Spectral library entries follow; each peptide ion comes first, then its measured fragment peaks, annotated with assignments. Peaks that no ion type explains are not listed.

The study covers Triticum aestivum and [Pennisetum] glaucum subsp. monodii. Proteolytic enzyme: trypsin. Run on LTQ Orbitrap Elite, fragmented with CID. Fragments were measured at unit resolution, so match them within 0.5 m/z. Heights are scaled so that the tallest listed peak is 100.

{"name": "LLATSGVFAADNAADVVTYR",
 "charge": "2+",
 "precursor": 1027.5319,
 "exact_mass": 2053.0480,
 "peak_list": [
  {"Mz": 439.18, "y": 43.82, "assignment": "y_3"},
  {"Mz": 440.25, "y": 12.88, "assignment": "y_3 M+1"},
  {"Mz": 538.35, "y": 35.74, "assignment": "y_4"},
  {"Mz": 539.51, "y": 11.44, "assignment": "y_4 M+1"},
  {"Mz": 624.41, "y": 15.65, "assignment": "b_7-H2O"},
  {"Mz": 637.43, "y": 34.28, "assignment": "y_5"},
  {"Mz": 752.57, "y": 30.76, "assignment": "y_6"},
  {"Mz": 771.53, "y": 13.87, "assignment": "b_8-H2O"},
  {"Mz": 823.43, "y": 27.34, "assignment": "y_7"},
  {"Mz": 842.65, "y": 23.43, "assignment": "b_9-H2O"},
  {"Mz": 860.46, "y": 12.41, "assignment": "b_9"},
  {"Mz": 894.57, "y": 24.94, "assignment": "y_8"},
  {"Mz": 991.59, "y": 12.54, "assignment": "y_9-NH3"},
  {"Mz": 1123.62, "y": 77.83, "assignment": "y_10"},
  {"Mz": 1124.52, "y": 59.77, "assignment": "y_10 M+1"},
  {"Mz": 1194.59, "y": 100.00, "assignment": "y_11"},
  {"Mz": 1195.58, "y": 61.91, "assignment": "y_11 M+1"},
  {"Mz": 1265.59, "y": 63.04, "assignment": "y_12"},
  {"Mz": 1302.64, "y": 11.87, "assignment": "b_14"},
  {"Mz": 1412.71, "y": 91.94, "assignment": "y_13"},
  {"Mz": 1413.69, "y": 79.79, "assignment": "y_13 M+1"},
  {"Mz": 1417.74, "y": 12.70, "assignment": "b_15"},
  {"Mz": 1499.76, "y": 12.94, "assignment": "b_16-NH3"},
  {"Mz": 1511.67, "y": 13.32, "assignment": "y_14"},
  {"Mz": 1512.75, "y": 12.26, "assignment": "y_14 M+1"},
  {"Mz": 1516.90, "y": 15.66, "assignment": "b_16"},
  {"Mz": 1568.76, "y": 16.75, "assignment": "y_15"},
  {"Mz": 1569.70, "y": 16.36, "assignment": "y_15 M+1"},
  {"Mz": 1615.86, "y": 17.37, "assignment": "b_17"}
]}
Conf.: 99%

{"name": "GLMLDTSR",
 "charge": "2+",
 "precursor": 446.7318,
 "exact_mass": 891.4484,
 "peak_list": [
  {"Mz": 142.99, "y": 8.16, "assignment": "a_2"},
  {"Mz": 171.02, "y": 9.71, "assignment": "b_2"},
  {"Mz": 175.02, "y": 3.20, "assignment": "y_1"},
  {"Mz": 262.02, "y": 3.11, "assignment": "y_2"},
  {"Mz": 274.24, "y": 2.67, "assignment": "a_3"},
  {"Mz": 302.11, "y": 32.03, "assignment": "b_3"},
  {"Mz": 352.75, "y": 11.05, "assignment": "y_6-H2O^2"},
  {"Mz": 361.69, "y": 100.00, "assignment": "y_6^2"},
  {"Mz": 363.19, "y": 19.64, "assignment": "y_3"},
  {"Mz": 387.26, "y": 14.33, "assignment": "a_4"},
  {"Mz": 415.31, "y": 23.66, "assignment": "b_4"},
  {"Mz": 416.31, "y": 3.30, "assignment": "b_4 M+1"},
  {"Mz": 460.23, "y": 7.91, "assignment": "y_4-H2O"},
  {"Mz": 478.26, "y": 88.38, "assignment": "y_4"},
  {"Mz": 479.23, "y": 13.67, "assignment": "y_4 M+1"},
  {"Mz": 530.36, "y": 14.67, "assignment": "b_5"},
  {"Mz": 573.31, "y": 6.81, "assignment": "y_5-H2O"},
  {"Mz": 591.38, "y": 91.31, "assignment": "y_5"},
  {"Mz": 592.36, "y": 12.22, "assignment": "y_5 M+1"},
  {"Mz": 704.43, "y": 5.18, "assignment": "y_6-H2O"},
  {"Mz": 705.52, "y": 2.76, "assignment": "y_6-H2O M+1"},
  {"Mz": 722.45, "y": 64.75, "assignment": "y_6"},
  {"Mz": 723.44, "y": 11.87, "assignment": "y_6 M+1"}
]}
Conf.: 99%